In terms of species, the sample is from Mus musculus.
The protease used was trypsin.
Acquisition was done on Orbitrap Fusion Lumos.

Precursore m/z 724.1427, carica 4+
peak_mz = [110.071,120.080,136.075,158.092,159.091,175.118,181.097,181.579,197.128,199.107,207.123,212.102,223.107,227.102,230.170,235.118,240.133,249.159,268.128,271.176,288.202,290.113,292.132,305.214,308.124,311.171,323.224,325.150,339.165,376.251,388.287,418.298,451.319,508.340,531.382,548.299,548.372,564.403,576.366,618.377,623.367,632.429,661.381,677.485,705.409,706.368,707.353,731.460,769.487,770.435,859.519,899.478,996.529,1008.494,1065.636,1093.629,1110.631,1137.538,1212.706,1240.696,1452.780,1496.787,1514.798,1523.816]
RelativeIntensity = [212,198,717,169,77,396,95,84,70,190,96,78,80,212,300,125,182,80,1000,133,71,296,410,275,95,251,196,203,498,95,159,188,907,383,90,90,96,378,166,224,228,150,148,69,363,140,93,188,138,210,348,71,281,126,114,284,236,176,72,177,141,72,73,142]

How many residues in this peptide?
A total of 20 residues.

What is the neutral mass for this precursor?
2892.542 Da, which is the difference m/z − 1.00728 multiplied by 4.

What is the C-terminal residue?
That is lysine (K).

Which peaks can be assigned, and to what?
{"y1 +K(tmtpro)": 451.319, "y2 +L": 564.403, "b1 +(tmtpro)-A": 376.251, "b3 +IE": 618.377, "b4 +L": 731.460, "b5 +Q": 859.519, "b7 +PH": 1093.629, "b8 +F": 1240.696, "b10 +PD": 1452.780, "b11 +A": 1523.816, "a7": 1065.636, "a8": 1212.706, "H immonium": 110.071, "F immonium": 120.080, "Y immonium": 136.075, "tag ion": 305.214}

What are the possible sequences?
(tmtpro)-AIELQPHFPDAYC(cam)NLANALK(tmtpro)
Match probability: 0.99
Other candidates: none

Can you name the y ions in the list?
y1 and y2.

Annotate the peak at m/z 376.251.
It is b1 at m/z 376.251: the first residue (A), charge 1+.